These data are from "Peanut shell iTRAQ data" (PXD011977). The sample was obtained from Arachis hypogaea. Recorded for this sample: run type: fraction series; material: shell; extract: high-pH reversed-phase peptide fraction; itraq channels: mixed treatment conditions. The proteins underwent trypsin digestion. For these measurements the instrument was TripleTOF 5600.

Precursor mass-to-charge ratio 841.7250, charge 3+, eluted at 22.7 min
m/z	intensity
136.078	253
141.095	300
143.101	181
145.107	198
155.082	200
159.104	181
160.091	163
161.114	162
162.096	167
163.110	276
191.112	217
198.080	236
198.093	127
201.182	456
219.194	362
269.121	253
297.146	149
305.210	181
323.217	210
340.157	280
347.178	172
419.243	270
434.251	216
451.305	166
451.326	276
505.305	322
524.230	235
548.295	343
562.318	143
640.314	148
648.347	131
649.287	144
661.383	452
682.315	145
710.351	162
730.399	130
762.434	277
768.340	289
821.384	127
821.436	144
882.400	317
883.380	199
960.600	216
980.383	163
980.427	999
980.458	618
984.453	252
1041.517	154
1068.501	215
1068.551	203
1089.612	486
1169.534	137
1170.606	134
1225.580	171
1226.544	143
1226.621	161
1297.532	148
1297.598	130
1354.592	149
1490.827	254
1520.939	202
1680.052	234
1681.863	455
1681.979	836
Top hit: [iTRAQ8plex]-NELC[Carbamidomethyl]YGQGPGYPDEFESTR (0.90)
Elemental formula: C102[13C]7H159N28[15N]O38S
Precursor error: +8.1 ppm
Cleavages seen: 8 of 18
Precursor neutral mass: 2522.153 Da
Peak identities:
136.078	253	immonium Y
141.095	300	unassigned
143.101	181	unassigned
145.107	198	unassigned
155.082	200	unassigned
159.104	181	unassigned
160.091	163	unassigned
161.114	162	unassigned
162.096	167	unassigned
163.110	276	unassigned
191.112	217	unassigned
198.080	236	unassigned
198.093	127	unassigned
201.182	456	unassigned
219.194	362	unassigned
269.121	253	unassigned
297.146	149	unassigned
305.210	181	intact tag
323.217	210	unassigned
340.157	280	unassigned
347.178	172	unassigned
419.243	270	unassigned
434.251	216	unassigned
451.305	166	unassigned
451.326	276	unassigned
505.305	322	unassigned
524.230	235	unassigned
548.295	343	b2
562.318	143	unassigned
640.314	148	unassigned
648.347	131	unassigned
649.287	144	y11²⁺
661.383	452	b3
682.315	145	unassigned
710.351	162	unassigned
730.399	130	unassigned
762.434	277	unassigned
768.340	289	y6
821.384	127	unassigned
821.436	144	unassigned
882.400	317	unassigned
883.380	199	y7
960.600	216	unassigned
980.383	163	unassigned
980.427	999	y8
980.458	618	unassigned
984.453	252	unassigned
1041.517	154	b6
1068.501	215	unassigned
1068.551	203	unassigned
1089.612	486	unassigned
1169.534	137	b7
1170.606	134	unassigned
1225.580	171	unassigned
1226.544	143	unassigned
1226.621	161	unassigned
1297.532	148	unassigned
1297.598	130	unassigned
1354.592	149	y12
1490.827	254	unassigned
1520.939	202	unassigned
1680.052	234	unassigned
1681.863	455	unassigned
1681.979	836	unassigned